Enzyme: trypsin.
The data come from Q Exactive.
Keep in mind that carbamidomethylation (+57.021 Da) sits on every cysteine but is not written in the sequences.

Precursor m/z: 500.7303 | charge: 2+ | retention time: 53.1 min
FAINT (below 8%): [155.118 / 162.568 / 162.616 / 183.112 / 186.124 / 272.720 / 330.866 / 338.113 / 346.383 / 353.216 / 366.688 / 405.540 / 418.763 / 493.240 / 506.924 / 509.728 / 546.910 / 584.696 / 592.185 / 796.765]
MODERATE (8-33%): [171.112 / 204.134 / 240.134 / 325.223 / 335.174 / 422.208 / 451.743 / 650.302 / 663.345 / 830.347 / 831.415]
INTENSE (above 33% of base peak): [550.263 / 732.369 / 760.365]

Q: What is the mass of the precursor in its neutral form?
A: Mass (neutral) 999.446 Da, computed as (m/z − 1.00728) × 2.

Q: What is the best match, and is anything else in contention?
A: AVS[Phospho]LGASMGK
Estimated confidence: 99%

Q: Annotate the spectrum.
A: 732.369: y8-H3PO4; 550.263: y6; 171.112: b2; 663.345: y7; 451.743: prec-H3PO4^2+; 240.134: b3-H3PO4; 204.134: y2; 335.174: y3; 422.208: y4; 830.347: y8; 366.688: y8-H3PO4^2+; 493.240: y5; 338.113: b3; 353.216: b4-H3PO4; 186.124: y2-H2O

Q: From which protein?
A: Signal-induced proliferation-associated 1-like protein 1 isoform X1 (LOC113120890, A0A6P6RMN9, Carassius auratus), residues 1101 to 1110 (shared; other genes: 1).